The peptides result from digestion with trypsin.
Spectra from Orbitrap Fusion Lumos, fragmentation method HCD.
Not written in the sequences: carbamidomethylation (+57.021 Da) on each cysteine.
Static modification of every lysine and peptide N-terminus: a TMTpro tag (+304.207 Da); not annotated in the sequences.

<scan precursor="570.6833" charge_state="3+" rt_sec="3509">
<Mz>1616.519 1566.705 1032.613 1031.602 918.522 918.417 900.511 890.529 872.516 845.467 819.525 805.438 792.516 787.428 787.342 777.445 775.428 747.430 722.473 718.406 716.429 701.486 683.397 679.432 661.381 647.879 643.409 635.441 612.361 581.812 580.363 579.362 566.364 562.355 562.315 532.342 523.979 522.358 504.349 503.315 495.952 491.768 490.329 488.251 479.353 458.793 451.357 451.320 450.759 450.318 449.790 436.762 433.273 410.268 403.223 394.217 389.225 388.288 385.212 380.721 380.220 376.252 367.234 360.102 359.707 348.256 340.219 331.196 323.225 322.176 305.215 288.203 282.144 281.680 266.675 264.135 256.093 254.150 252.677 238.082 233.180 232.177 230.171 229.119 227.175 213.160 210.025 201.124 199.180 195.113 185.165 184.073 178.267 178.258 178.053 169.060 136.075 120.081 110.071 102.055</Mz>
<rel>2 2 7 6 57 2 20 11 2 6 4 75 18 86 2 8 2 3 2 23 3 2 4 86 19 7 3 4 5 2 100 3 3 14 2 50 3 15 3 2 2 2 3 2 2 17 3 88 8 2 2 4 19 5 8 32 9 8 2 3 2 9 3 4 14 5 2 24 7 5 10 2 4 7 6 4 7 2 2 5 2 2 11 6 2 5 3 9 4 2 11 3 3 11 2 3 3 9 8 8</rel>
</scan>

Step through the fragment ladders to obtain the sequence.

Precursor m/z 570.6833, charge 3+, neutral mass 1709.028 Da.

y ladder, starting at 19.018 for water plus a proton, read from the C-terminus:
y1 451.320: +432.302 = K(+304.21)
y2 580.363: +129.043 = E
y3 679.432: +99.069 = V
y4 792.516: +113.084 = L/I
What remains between the final y ion and the whole peptide (MH+)? 917.52 = residues left unassigned

b series | from N-terminus | start H+ (1.007):
b1 376.252: +375.245 = A with the terminal +304.21
b2 433.273: +57.021 = G
b3 532.342: +99.069 = V
b4 661.381: +129.039 = E
b5 718.406: +57.025 = G
b6 805.438: +87.032 = S
b7 918.522: +113.084 = L/I
b8 1031.602: +113.080 = L/I
MH+ less water exceeds the last b ion by 660.42, corresponding to residues left unassigned

Assigned peptide AGVEGSLIVEK, theoretical mass 1709.022 Da. Note that the steps do not separate L from I.

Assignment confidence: 99%
Ion assignments:
m/z 102.055: imm E
m/z 185.165: IV-CO internal
m/z 199.180: LI-CO internal
m/z 201.124: SL internal
m/z 213.160: IV internal
m/z 227.175: LI internal
m/z 229.119: VE internal
m/z 281.680: y2-H2O++
m/z 305.215: intact tag
m/z 340.219: y3++
m/z 348.256: a1
m/z 376.252: b1
m/z 433.273: b2
m/z 451.320: y1
m/z 504.349: a3
m/z 532.342: b3
m/z 562.355: y2-H2O
m/z 580.363: y2
m/z 661.381: b4
m/z 679.432: y3
m/z 718.406: b5
m/z 777.445: a6
m/z 787.428: b6-H2O
m/z 792.516: y4
m/z 805.438: b6
m/z 890.529: a7
m/z 900.511: b7-H2O
m/z 918.522: b7
m/z 1031.602: b8
m/z 1032.613: b8 iso1